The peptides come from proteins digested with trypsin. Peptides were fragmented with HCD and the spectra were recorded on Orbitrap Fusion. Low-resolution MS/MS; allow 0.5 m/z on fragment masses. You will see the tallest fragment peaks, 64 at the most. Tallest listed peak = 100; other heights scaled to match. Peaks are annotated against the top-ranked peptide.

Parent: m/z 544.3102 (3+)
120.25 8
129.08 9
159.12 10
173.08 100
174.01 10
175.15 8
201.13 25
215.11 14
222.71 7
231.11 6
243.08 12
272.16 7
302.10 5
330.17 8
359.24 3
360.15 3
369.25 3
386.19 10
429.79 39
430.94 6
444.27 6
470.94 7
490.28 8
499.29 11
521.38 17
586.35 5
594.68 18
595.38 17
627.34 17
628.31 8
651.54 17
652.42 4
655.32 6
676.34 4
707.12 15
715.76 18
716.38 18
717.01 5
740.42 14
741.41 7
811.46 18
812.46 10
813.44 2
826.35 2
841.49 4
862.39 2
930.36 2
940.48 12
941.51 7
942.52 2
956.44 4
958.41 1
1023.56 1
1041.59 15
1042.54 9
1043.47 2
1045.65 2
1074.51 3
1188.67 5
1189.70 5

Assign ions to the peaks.
173.08 = a2, 201.13 = b2, 716.38 = y12²⁺, 811.46 = y7, 594.68 = y10²⁺, 627.34 = y5, 651.54 = y11²⁺, 521.38 = y9²⁺, 1041.59 = y9, 740.42 = y6, 940.48 = y8, 499.29 = y4, 386.19 = y3, 812.46 = y7+i, 1042.54 = y9+i, 628.31 = y5+i, 120.25 = imm F, 330.17 = b3, 470.94 = y8²⁺, 741.41 = y6+i, 941.51 = y8+i, 272.16 = y2, 1188.67 = y10, 302.10 = a3, 369.25 = y3-NH3, 1023.56 = y9-H2O

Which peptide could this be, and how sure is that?
SIELFTEAIKLNPR
P(correct): 0.99

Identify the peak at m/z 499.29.
Ion y4 is the peak at m/z 499.29: the last 4 residues (LNPR), charge 1+.

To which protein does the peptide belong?
MGC79131 protein (st13.L, Q6AZU4), residues 131 to 144 (not unique: other genes encoding it, 1).

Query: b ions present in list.
b2 and b3.